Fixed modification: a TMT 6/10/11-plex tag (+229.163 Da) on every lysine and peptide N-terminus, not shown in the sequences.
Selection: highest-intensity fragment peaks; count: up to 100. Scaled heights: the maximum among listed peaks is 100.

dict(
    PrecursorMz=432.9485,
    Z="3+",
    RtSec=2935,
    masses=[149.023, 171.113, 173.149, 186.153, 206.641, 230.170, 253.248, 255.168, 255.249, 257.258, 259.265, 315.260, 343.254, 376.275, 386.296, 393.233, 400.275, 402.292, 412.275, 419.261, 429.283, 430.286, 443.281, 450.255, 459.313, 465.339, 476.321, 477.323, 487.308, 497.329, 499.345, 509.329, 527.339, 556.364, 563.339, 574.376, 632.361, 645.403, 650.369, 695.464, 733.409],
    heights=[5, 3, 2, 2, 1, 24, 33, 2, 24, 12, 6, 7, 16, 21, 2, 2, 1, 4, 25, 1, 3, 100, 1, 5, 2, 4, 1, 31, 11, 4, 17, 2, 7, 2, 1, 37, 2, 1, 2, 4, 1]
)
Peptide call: ISPPVPTK
P(correct): 0.99
Precursor error: +1.4 ppm
Bonds covered: 6 of 7
Protein's organism: Pisum sativum
Measured neutral mass: 1295.824 Da
Assigned peaks: intact tag 230.170; a1 315.260; b1 343.254; y1 376.275; a2 402.292; b2-H2O 412.275; b2 430.286; y2-H2O 459.313; y2 477.323; a3 499.345; b3-H2O 509.329; b3 527.339; y3-H2O 556.364; y3 574.376

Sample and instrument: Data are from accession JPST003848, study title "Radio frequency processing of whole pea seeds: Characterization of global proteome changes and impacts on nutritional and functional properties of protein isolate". Sample: Lathyrus oleraceus subsp. oleraceus. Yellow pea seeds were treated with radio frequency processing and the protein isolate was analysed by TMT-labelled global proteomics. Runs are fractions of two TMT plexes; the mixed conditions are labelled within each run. Sample details: material: seed protein isolate. Protein cleavage by trypsin. Measurements were performed with Q Exactive as the instrument.